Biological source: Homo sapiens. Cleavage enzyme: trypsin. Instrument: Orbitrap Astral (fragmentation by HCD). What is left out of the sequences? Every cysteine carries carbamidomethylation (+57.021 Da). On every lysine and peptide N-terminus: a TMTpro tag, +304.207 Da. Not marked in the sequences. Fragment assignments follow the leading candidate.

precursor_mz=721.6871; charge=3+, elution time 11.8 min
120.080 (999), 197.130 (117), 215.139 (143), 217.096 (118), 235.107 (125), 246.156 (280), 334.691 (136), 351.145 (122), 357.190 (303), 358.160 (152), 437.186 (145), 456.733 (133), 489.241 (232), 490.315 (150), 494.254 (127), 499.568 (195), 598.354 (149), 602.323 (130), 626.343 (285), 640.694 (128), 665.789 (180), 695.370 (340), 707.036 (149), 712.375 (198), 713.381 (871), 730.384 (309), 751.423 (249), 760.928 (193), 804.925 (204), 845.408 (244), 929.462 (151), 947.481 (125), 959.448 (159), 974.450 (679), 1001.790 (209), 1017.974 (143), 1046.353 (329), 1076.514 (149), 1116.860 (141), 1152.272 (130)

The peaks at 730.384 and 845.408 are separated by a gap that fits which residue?
The gap comes to 115.024. The residue that fits is aspartate (D), residue mass 115.027.

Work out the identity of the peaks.
immonium F 120.080
b4 713.381
y8 974.450
b4-H2O 695.370
y6 730.384
y3-H2O 357.190
b3 626.343
y2 246.156
y7 845.408
y4 489.241
y6-H2O 712.375
int LED 358.160
b6-H2O 929.462
b7 1076.514
a3 598.354
y5 602.323
int SF 235.107
b6 947.481
int SF-H2O 217.096

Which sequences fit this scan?
SSFSFSELEDQLNEAR, probability 99%

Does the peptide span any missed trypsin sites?
None present.

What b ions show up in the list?
b3, b4, b6 and b7.

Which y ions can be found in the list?
y2, y4, y5, y6, y7 and y8.

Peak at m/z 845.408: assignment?
That peak, m/z 845.408, is y7: the last 7 residues (DQLNEAR), charge 1+.